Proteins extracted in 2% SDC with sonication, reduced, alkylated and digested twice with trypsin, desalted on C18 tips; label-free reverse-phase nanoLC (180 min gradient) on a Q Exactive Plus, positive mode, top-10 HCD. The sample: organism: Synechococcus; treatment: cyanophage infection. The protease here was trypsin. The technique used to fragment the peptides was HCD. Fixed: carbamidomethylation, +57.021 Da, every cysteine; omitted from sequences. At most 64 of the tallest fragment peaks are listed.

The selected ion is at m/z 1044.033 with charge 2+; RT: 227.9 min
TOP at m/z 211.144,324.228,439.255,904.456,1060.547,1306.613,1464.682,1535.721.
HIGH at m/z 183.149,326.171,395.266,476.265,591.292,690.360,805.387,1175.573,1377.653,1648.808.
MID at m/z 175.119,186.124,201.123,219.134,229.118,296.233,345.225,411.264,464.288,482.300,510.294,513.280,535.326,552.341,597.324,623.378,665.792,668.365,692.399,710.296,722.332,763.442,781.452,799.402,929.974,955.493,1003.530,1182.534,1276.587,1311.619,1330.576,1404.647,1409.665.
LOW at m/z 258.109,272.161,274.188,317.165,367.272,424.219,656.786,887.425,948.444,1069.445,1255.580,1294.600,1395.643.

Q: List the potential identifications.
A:
#1 DIPIIASAMDGVVDVDMAVR (very high)

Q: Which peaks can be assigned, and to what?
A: y(1) = 175.12; internal-IP-CO = 183.15; a(2) = 201.12; internal-IP = 211.14; b(2) = 229.12; internal-IAS = 272.16; y(2) = 274.19; internal-IPI = 324.23; b(3) = 326.17; y(3) = 345.23; internal-PIIA = 395.27; a(4) = 411.26; b(4) = 439.26; y(4) = 476.27; internal-PIIAS = 482.30; b(5) = 552.34; y(5) = 591.29; b(6) = 623.38; y(6) = 690.36; b(7)-H2O = 692.40; b(8)-H2O = 763.44; b(8) = 781.45; y(7) = 805.39; y(8)-NH3 = 887.43; y(8) = 904.46; y(18)²⁺ = 929.97; y(9) = 1003.53; y(10) = 1060.55; y(11) = 1175.57; y(12) = 1306.61; y(13) = 1377.65; y(14) = 1464.68; y(15) = 1535.72; y(16) = 1648.81

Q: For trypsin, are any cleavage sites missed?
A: None were missed.

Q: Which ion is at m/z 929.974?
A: m/z 929.974 = y(18)²⁺; the last 18 residues (PIIASAMDGVVDVDMAVR), charge 2+.

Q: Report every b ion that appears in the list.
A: b2, b3, b4, b5, b6 and b8.